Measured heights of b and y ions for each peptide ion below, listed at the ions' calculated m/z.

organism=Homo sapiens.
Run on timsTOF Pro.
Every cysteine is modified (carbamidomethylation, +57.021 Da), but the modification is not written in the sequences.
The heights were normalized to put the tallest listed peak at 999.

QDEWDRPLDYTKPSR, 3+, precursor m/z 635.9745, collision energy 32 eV
359.204 782 y3
373.135 230 b3
376.208 677 y6^2
415.675 670 b6^2
433.722 539 y7^2
487.299 697 y4
538.790 375 y9^2
559.215 335 b4
588.346 460 y5
616.841 263 y10^2
674.354 171 y11^2
751.410 177 y6
767.394 999 y12^2
822.886 408 b13^2
831.915 375 y13^2
866.437 151 y7
889.429 302 y14^2
927.396 322 b7
979.521 315 y8
1040.480 72 b8
1076.573 480 y9
1318.570 204 b10

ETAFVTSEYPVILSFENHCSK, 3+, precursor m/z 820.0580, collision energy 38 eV
302.135 982 b3
394.175 762 y3
449.203 203 b4
548.271 85 b5
645.277 415 y5
649.319 415 b6
715.858 618 y12^2
774.320 356 y6
797.390 880 y13^2
865.394 178 b8
905.427 457 y15^2
921.388 237 y7
955.951 203 y16^2
1005.485 999 y17^2
1008.420 195 y8
1114.538 254 y19^2
1121.504 305 y9
1156.531 372 b20^2
1224.578 212 b11
1234.589 372 y10
1333.657 296 y11
1430.710 356 y12

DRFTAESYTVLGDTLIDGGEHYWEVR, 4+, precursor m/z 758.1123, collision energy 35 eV
274.187 255 y2
403.230 426 y3
404.185 170 b7^2
520.251 358 b4
536.241 999 b9^2
566.762 322 y9^2
589.309 193 y4
591.289 264 b5
624.276 220 y10^2
642.317 49 b11^2
680.818 421 y11^2
720.331 546 b6
737.360 237 y12^2
752.373 157 y5
778.865 426 b14^2
787.884 363 y13^2
807.363 229 b7
845.397 242 y14^2
873.908 358 y15^2
889.432 112 y6
930.450 426 y16^2
970.427 179 b8
979.984 215 y17^2
1030.508 49 y18^2
1071.474 211 b9
1132.517 305 y9
1170.543 184 b10
1247.544 229 y10
1283.627 170 b11
1360.628 103 y11

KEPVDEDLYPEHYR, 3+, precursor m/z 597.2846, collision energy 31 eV
238.124 109 y3^2
258.145 72 b2
338.182 147 y2
351.172 179 y5^2
432.704 134 y6^2
454.266 99 b4
463.727 34 b8^2
475.241 90 y3
489.246 113 y7^2
569.293 83 b5
604.284 109 y4
668.794 77 y10^2
698.336 83 b6
701.337 999 y5
766.854 113 y12^2
813.362 256 b7
864.400 93 y6
926.447 197 b8
977.484 133 y7
1089.510 43 b9
1092.511 97 y8
1221.553 37 y9
1336.580 34 y10

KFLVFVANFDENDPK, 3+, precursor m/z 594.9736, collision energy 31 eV
244.166 999 y2
276.171 312 b2
359.193 389 y3
389.255 500 b3
403.252 381 b7^2
473.235 416 y4
488.323 361 b4
602.278 631 y5
635.392 895 b5
717.305 409 y6
734.460 389 b6
805.497 298 b7
864.373 409 y7
919.540 444 b8
978.416 160 y8
1049.453 146 y9
1310.678 416 b11

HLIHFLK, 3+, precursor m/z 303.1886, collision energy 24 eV
251.150 999 b2
260.197 513 y2
329.208 599 y5^2
364.234 443 b3
407.265 330 y3
501.293 513 b4

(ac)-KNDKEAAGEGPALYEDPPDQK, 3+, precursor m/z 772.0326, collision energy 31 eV
275.171 516 y2
400.183 500 b3
400.201 833 b7^2
414.690 533 y7^2
487.251 508 y4
496.222 225 y8^2
521.744 691 b10^2
570.270 500 b11^2
584.304 999 y5
605.789 824 b12^2
636.809 608 y11^2
657.320 225 b5
662.331 616 b13^2
665.320 508 y12^2
699.331 391 y6
743.862 541 b14^2
799.394 408 b7
808.384 441 b15^2
828.373 624 y7
829.389 533 y16^2
856.416 408 b8
865.897 682 b16^2
985.458 216 b9
991.437 191 y8
1020.463 408 b19^2
1042.480 358 b10
1072.493 616 y20^2
1104.521 533 y9
1175.558 258 y10
1329.632 83 y12
1458.675 83 y13

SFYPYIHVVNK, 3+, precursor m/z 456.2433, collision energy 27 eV
261.156 539 y2
355.221 759 y6^2
360.224 789 y3
436.753 559 y7^2
459.293 559 y4
485.279 509 y8^2
566.811 999 y9^2
596.352 509 y5
640.345 959 y10^2
709.436 829 y6
872.499 509 y7
969.552 130 y8

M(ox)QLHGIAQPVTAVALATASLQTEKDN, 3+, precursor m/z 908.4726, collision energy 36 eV
248.088 323 y2
376.183 726 y3
448.226 372 b8^2
496.753 794 b9^2
505.225 323 y4
546.287 273 b10^2
583.266 410 b5
589.288 223 y11^2
596.811 434 b11^2
606.273 397 y5
632.329 720 b12^2
645.830 62 y12^2
681.349 68 y13^2
681.864 800 b13^2
696.350 354 b6
717.382 999 b14^2
734.332 261 y6
767.387 136 b7
773.924 136 b15^2
809.443 385 b16^2
847.416 143 y7
859.967 515 b17^2
895.445 149 b8
895.485 174 b18^2
934.448 521 y8
939.001 577 b19^2
1005.485 174 y9
1059.572 447 b21^2
1091.567 155 b10
1106.532 124 y10
1110.096 366 b22^2
1174.618 192 b23^2
1177.570 254 y11
1290.654 472 y12
1361.691 136 y13
1362.720 385 b13

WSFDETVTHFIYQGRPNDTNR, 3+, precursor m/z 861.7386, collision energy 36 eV
274.119 480 b2
390.210 711 y3
536.214 639 b4
610.792 671 y10^2
665.257 583 b5
667.334 999 y11^2
716.332 176 y6
740.868 448 y12^2
809.398 336 y13^2
856.391 767 b14^2
859.922 360 y14^2
865.373 471 b7
909.456 536 y15^2
934.442 360 b15^2
959.980 464 y16^2
966.420 431 b8
1024.501 647 y17^2
1082.014 543 y18^2
1097.503 376 b18^2
1103.479 280 b9
1155.549 671 y19^2
1199.065 583 y20^2